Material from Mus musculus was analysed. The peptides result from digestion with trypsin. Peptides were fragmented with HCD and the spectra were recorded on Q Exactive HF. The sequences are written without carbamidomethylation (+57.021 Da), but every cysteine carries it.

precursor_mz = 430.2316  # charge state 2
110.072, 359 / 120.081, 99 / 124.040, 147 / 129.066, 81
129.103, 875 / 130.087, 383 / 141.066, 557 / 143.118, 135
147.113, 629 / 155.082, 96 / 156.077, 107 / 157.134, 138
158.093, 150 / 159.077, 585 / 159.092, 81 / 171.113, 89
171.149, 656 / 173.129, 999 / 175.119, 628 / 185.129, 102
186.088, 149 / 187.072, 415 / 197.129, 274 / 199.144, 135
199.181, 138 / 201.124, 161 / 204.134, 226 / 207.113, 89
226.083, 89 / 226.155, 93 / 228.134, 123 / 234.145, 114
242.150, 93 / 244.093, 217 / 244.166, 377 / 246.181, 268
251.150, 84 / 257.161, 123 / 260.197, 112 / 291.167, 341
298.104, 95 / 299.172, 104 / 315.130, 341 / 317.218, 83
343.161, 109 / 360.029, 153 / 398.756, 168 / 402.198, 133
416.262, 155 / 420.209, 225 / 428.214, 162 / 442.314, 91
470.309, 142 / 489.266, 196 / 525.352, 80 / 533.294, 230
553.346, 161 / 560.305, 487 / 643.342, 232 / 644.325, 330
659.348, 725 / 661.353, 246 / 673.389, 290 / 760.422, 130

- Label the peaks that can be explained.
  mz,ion
147.11,y1 +K
246.18,y2 +V
489.27,y4 +NE
560.31,y5 +A
673.39,y6 +L
187.07,b2 +GE
129.10,y1-H2O
130.09,y1-NH3
159.08,a2
299.17,internal LAN
315.13,internal ANE
343.16,internal NEV
428.21,internal ELAN

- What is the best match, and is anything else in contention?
  GELANEVK (99%)

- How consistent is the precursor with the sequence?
  Theory gives m/z 430.2296; the error is then +4.6 ppm.

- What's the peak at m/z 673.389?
  m/z 673.389 represents y6, namely the last 6 residues (LANEVK), charge 1+.